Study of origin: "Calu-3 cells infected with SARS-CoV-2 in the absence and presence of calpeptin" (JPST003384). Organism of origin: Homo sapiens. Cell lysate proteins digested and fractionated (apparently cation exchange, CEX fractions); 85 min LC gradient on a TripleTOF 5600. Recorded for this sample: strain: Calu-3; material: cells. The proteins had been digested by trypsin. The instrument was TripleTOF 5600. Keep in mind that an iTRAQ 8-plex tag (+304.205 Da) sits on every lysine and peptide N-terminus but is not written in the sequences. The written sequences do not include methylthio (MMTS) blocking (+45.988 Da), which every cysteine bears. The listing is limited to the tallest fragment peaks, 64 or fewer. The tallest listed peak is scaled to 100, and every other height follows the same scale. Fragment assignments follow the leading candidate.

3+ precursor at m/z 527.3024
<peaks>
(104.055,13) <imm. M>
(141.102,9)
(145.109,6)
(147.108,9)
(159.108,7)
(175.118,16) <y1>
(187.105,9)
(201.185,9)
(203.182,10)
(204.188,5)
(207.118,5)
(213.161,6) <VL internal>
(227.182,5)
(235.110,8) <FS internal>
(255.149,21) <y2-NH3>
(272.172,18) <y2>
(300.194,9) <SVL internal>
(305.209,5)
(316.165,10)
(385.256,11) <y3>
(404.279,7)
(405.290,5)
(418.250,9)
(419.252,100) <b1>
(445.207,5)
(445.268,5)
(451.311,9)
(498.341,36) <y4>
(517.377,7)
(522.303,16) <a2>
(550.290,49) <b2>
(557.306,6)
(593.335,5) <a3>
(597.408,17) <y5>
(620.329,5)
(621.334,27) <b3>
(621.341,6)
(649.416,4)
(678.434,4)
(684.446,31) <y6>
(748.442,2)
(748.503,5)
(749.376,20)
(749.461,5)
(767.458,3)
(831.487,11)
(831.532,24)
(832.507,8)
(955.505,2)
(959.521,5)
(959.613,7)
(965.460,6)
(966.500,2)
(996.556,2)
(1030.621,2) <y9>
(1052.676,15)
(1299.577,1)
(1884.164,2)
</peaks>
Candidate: NMAQFSVLLPR [99%]
Formula: C64[13C]7H118N19[15N]O18S; Error: -0.3 ppm; Share of listed intensity explained: 58%; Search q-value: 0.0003; From protein: S-methyl-5'-thioadenosine phosphorylase (MTAP, Q13126); Location: 272-282; Protein's organism: Homo sapiens; Order not fixed by the main ion series: Q4-F5